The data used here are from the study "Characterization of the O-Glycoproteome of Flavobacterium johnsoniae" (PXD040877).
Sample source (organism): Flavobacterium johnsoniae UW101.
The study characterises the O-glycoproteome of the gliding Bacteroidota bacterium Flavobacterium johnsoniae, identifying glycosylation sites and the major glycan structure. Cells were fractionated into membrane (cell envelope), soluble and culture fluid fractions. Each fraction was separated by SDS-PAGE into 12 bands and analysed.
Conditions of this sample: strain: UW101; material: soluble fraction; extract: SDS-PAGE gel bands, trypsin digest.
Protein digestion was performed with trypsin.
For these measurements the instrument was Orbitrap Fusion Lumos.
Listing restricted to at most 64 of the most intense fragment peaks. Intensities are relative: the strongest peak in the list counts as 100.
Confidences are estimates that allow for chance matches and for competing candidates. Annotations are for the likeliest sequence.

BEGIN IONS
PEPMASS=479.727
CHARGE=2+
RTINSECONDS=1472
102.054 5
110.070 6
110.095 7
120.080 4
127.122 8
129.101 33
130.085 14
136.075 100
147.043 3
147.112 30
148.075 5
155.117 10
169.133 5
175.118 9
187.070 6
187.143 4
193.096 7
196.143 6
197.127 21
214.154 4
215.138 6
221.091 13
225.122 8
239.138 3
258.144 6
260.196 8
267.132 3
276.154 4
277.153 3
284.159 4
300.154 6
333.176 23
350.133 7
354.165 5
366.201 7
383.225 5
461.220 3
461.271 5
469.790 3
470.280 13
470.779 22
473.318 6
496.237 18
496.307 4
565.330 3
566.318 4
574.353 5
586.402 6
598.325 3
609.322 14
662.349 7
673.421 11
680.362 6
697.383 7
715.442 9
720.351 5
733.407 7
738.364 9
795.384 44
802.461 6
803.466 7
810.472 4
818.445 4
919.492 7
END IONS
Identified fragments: y1 = 147.112; y2 = 276.154; y3 = 333.176; y4 = 496.237; y5 = 609.322; y6 = 738.364; y7 = 795.384; b2 = 221.091; b3 = 350.133; y1-H2O = 129.101; y1-NH3 = 130.085; y2-H2O = 258.144; y6-H2O = 720.351; a2 = 193.096; int. GE = 187.070; int. LY = 277.153; int. GEL = 300.154; immonium E = 102.054; immonium Y = 136.075
Sequences that fit:
  YGELYGEK [confident]
Share of listed intensity explained: 54%
Backbone bonds with an ion: 7 of 7
Protein match: Diaminopimelate epimerase (dapF, A5FP09)
Location: 161-168
Species: Flavobacterium johnsoniae
Neutral mass: 957.439 Da
Order not fixed by the main ion series: none